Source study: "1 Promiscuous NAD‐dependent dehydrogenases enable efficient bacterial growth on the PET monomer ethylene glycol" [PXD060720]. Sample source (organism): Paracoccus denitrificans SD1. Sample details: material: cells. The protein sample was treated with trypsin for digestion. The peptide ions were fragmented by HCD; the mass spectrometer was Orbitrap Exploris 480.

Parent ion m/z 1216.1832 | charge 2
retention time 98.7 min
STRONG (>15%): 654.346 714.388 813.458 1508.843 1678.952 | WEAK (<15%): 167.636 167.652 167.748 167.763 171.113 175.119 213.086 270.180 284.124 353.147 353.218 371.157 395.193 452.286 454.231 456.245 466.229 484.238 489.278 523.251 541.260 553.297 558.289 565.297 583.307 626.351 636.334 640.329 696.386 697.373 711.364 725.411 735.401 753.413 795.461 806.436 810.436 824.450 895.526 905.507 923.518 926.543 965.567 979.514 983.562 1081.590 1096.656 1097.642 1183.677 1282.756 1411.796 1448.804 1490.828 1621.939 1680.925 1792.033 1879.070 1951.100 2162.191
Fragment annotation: {"y16": 1508.84, "y8": 714.39, "y18": 1678.95, "y9": 813.46, "y13": 1183.68, "y11": 983.56, "internal-PDA": 284.12, "b10": 923.52, "b8": 753.41, "b9": 810.44, "internal-PDASLG": 541.26, "y20": 1879.07, "y19": 1792.03, "internal-PDAS": 371.16, "y23 2+": 1081.59, "y17": 1621.94, "y14": 1282.76, "y23": 2162.19, "internal-PDASL": 484.24, "y12": 1096.66, "internal-PD": 213.09, "b2": 171.11, "y5": 489.28, "b8-H2O": 735.40, "b15": 1448.80, "b7": 640.33, "b6": 553.30, "y1": 175.12, "y15": 1411.80, "internal-PEVSLG": 583.31, "b10-H2O": 905.51, "y8-H2O": 696.39, "a10": 895.53, "y10": 926.54, "y16-H2O": 1490.83, "b3": 270.18}
Match: VAVPDASLGLPEVSLGIVPGAGGTVR (99%)
Modified residues: none
Formula: C108H183N29O34
Theoretical neutral mass: 2430.3482 Da
Precursor mass error: +1.5 ppm
Explained intensity: 76%
Bond coverage: 17 of 25
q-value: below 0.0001
Residues whose order the peaks leave open: V1-A2, P4-A6, P19-A21, G22-V25